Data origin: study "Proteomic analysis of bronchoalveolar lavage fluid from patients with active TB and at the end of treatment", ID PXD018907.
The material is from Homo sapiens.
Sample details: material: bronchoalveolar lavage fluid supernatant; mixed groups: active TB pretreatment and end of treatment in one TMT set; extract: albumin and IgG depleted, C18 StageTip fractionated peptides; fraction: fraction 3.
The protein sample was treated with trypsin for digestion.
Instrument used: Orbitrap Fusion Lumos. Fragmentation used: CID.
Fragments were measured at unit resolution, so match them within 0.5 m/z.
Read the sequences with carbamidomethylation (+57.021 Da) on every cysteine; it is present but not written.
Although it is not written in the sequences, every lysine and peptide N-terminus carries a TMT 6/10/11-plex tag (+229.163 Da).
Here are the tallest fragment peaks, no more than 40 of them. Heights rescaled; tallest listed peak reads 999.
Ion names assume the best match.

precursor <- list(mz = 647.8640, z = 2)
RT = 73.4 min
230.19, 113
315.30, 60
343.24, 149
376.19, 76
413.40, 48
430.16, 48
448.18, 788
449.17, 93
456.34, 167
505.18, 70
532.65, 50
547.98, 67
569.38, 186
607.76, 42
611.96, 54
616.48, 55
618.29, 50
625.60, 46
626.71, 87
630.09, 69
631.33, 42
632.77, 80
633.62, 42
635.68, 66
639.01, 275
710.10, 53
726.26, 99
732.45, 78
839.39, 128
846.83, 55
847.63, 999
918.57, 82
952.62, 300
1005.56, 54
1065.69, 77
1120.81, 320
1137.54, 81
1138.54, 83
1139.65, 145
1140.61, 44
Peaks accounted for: a_1 315.30 | b_1 343.24 | y_4-H2O 430.16 | y_4 448.18 | y_4 M+1 449.17 | b_2 456.34 | b_3 569.38 | parent-H2O++ 639.01 | y_6 726.26 | b_4 732.45 | y_7 839.39 | b_5 847.63 | b_6 918.57 | y_8 952.62 | b_7 1005.56
Assignment: LLIYDASN(deam)R
Certainty: high
Modified residues: deamidation on N8; Chemical formula: C55[13C]4H96N13[15N]O18; Mass error: +0.2 ppm; Intensity explained: 65%; Cleavages seen: 7 of 8; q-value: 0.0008; Order not fixed by the main ion series: N8-R9